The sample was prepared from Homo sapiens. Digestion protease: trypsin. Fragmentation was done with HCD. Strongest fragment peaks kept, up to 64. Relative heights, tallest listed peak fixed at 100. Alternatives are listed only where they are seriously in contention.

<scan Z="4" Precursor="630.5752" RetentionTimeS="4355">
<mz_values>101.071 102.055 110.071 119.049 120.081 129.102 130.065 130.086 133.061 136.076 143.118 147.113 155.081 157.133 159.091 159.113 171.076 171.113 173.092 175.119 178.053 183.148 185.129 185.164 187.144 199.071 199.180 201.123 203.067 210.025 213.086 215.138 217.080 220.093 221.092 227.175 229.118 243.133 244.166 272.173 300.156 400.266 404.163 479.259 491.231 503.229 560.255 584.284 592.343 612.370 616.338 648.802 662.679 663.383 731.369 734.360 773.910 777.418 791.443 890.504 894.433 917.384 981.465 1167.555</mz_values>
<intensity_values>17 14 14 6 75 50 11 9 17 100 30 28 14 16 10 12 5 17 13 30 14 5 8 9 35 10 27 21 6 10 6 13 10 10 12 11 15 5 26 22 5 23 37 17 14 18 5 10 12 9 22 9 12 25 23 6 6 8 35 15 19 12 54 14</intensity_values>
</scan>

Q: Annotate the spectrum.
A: y1 175.119; y3 400.266; y5 616.338; y6 731.369; y7 894.433; y8 981.465; y8++ 491.231; y10 1167.555; y10++ 584.284; y11++ 648.802; b2 227.175; b4 479.259; b5 592.343; b6 663.383; b7 791.443; b8 890.504; y5-NH3++ 300.156; a2 199.180; int. GL-CO 143.118; int. LA-CO 157.133; int. GL 171.113; int. LA 185.129; int. ES-H2O 199.071; int. DL-CO 201.123; int. DS 203.067; int. LE-CO 215.138; int. ES 217.080; int. YG 221.092; int. DL 229.118; int. LE 243.133; Q immonium 101.071; E immonium 102.055; H immonium 110.071; Y immonium 136.076

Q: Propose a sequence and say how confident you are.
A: IIHDLAQVYGLESVSYDSEPKR (prob. 99%)

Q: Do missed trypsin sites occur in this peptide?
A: 1 left uncut: after K21.

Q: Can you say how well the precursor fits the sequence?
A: The error is +0.5 ppm relative to the theoretical m/z of 630.5749.

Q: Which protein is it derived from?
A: Transcriptional repressor NF-X1 (NFX1, Q12986), residues 1033 to 1054.

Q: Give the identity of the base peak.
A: That's Y immonium at m/z 136.076, in other words the immonium ion of tyrosine.